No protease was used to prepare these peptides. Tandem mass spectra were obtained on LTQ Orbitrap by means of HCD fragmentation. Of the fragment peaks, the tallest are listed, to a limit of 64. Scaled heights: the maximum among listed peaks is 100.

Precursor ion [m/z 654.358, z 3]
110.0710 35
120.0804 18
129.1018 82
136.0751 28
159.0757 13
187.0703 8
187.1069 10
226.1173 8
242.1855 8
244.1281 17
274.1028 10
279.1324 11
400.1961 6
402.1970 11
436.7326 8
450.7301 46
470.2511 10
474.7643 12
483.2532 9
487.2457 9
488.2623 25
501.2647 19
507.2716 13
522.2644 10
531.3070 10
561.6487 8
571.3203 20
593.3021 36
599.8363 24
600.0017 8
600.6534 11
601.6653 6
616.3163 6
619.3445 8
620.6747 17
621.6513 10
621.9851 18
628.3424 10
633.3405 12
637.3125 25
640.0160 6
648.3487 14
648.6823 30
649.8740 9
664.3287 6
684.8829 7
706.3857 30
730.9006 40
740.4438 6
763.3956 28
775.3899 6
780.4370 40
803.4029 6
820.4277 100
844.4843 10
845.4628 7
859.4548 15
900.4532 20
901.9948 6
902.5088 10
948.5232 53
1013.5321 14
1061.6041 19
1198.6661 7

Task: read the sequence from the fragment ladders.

The precursor ion at m/z 654.358 carries charge 3+, so its neutral mass is 1960.052 Da.

y series read C-terminus first; origin at water plus a proton (19.018):
y2 279.1324: +260.1146 = a gap consistent with L/I + M(+15.99), or P + Y
y4 522.2644: +243.1320 = a gap consistent with D + K, or R + S
y5 593.3021: +71.0377 = A
y6 706.3857: +113.0836 = L/I
y7 820.4277: +114.0420 = N
y8 948.5232: +128.0955 = K
y9 1061.6041: +113.0809 = L/I
y10 1198.6661: +137.0620 = H
Between the last y ion and the whole peptide (MH+): 762.39 = unidentified residues

In the b series, reading runs from the N-terminus and begins at a proton (1.007):
b2 159.0757: +158.0684 = a gap consistent with A + S, or G + T
b3 274.1028: +115.0271 = D
b4 402.1970: +128.0942 = K
b5 501.2647: +99.0677 = V
b6 664.3287: +163.0640 = Y
b7 763.3956: +99.0669 = V
b8 900.4532: +137.0576 = H
b9 1013.5321: +113.0789 = L/I

Result: {158.0684}DKVYVHLKNLA{243.1320}{260.1146}, incomplete where a mass is shown. L = Leu or Ile.

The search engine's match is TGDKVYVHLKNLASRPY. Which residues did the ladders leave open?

Gap 158.0684 -> TG (158.069)
Gap 243.1320 -> SR (243.133)
Gap 260.1146 -> PY (260.116)
The whole peptide comes to 1960.053 Da, against 1960.052 measured.

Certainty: 0.99
Identified fragments:
110.0710 imm H
136.0751 imm Y
159.0757 b(2)
242.1855 internal LK
244.1281 internal DK
274.1028 b(3)
279.1324 y(2)
400.1961 internal YVH
402.1970 b(4)
450.7301 b(8) 2+
474.7643 y(8) 2+
483.2532 b(5)-H2O
501.2647 b(5)
507.2716 b(9) 2+
522.2644 y(4)
531.3070 y(9) 2+
571.3203 b(10) 2+
593.3021 y(5)
599.8363 y(10) 2+
601.6653 y(15) 3+
620.6747 y(16) 3+
628.3424 b(11) 2+
648.3487 precursor-H2O 3+
648.6823 precursor-NH3 3+
664.3287 b(6)
684.8829 b(12) 2+
706.3857 y(6)
730.9006 y(12) 2+
763.3956 b(7)
780.4370 y(13) 2+
803.4029 y(7)-NH3
820.4277 y(7)
844.4843 y(14) 2+
900.4532 b(8)
901.9948 y(15) 2+
948.5232 y(8)
1013.5321 b(9)
1061.6041 y(9)
1198.6661 y(10)